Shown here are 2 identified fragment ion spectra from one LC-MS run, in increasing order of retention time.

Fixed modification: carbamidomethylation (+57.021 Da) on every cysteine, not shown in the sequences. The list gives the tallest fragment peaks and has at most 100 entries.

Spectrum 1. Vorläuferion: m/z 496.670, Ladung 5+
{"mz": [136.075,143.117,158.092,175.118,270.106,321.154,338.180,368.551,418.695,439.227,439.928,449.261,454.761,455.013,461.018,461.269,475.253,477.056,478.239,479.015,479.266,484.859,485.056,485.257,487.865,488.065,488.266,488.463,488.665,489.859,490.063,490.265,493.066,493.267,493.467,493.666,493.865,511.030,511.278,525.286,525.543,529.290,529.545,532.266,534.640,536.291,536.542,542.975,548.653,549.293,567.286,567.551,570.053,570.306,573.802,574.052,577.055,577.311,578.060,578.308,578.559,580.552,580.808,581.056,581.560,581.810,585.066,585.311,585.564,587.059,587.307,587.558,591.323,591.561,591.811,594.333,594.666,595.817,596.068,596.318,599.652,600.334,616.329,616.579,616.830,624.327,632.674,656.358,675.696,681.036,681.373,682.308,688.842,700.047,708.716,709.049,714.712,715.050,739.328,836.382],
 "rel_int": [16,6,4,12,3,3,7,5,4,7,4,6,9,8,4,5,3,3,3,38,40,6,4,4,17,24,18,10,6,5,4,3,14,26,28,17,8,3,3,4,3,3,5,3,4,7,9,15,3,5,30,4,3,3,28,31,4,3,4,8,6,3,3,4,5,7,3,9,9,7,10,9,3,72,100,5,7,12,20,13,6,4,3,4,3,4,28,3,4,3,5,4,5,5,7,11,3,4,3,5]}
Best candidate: VASRTYRLRLEAARPGDAGTYR
Certainty: near certain
Bond coverage: 11 of 21
Taxon: Homo sapiens
Neutral mass: 2478.314 Da
Annotation: 175.118 = y1, 338.180 = y2, 439.227 = y3, 567.286 = y5, 682.308 = y6, 739.328 = y7, 836.382 = y8, 418.695 = y8++, 532.266 = y10++, 688.842 = y13++, 549.293 = y15+++, 368.551 = b9+++, 449.261 = b11+++, 548.653 = b14+++, 681.036 = b19+++, 714.712 = b20+++, 158.092 = y1-NH3, 321.154 = y2-NH3, 478.239 = y4-H2O, 143.117 = a2, 493.066 = precursor-H2O^5, 493.267 = precursor-NH3^5, 136.075 = imm(Y), 493.467 = precursor-NH3^5 iso1, 493.666 = precursor-NH3^5 iso2, 493.865 = precursor-NH3^5 iso3, 681.373 = b19+++ iso1, 715.050 = b20+++ iso1

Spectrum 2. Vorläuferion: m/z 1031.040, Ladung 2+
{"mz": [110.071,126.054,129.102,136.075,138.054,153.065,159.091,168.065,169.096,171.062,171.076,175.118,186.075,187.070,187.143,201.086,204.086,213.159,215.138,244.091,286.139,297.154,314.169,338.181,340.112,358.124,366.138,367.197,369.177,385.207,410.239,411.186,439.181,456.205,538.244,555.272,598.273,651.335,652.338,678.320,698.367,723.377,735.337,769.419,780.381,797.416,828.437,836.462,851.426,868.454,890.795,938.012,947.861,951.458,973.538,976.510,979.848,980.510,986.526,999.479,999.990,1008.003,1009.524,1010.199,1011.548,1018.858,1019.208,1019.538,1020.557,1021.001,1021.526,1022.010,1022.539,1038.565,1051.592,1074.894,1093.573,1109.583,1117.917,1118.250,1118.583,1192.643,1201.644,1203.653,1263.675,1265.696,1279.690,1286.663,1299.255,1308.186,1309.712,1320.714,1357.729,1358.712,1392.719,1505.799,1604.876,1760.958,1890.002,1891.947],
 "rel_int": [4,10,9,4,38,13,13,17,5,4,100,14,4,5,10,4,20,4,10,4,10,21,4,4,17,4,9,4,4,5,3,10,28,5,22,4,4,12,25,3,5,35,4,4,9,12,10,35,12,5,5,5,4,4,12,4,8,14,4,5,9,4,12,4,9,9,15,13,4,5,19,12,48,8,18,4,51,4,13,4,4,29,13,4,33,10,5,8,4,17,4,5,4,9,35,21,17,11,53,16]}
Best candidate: (+42.01)-EEGVVLEAVAWLAGGTVYR
Certainty: very likely
Bond coverage: 15 of 18
Taxon: Homo sapiens
Neutral mass: 2060.065 Da
Annotation: 175.118 = y1, 338.181 = y2, 652.338 = y6, 723.377 = y7, 836.462 = y8, 1022.539 = y9, 1093.573 = y10, 1192.643 = y11, 1263.675 = y12, 1392.719 = y13, 1505.799 = y14, 1604.876 = y15, 1760.958 = y17, 1890.002 = y18, 358.124 = b3, 340.112 = b3-H2O, 439.181 = b4-H2O, 538.244 = b5-H2O, 651.335 = b6-H2O, 780.381 = b7-H2O, 1021.526 = b10-H2O, 187.070 = internal EG, 201.086 = internal EA, 213.159 = internal VL, 286.139 = internal EGV, 314.169 = internal LEA, 385.207 = internal EGVV, 136.075 = imm(Y), 159.091 = imm(W)

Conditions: Sample source (organism): Homo sapiens. Protein digestion was performed with trypsin. Ions fragmented via HCD.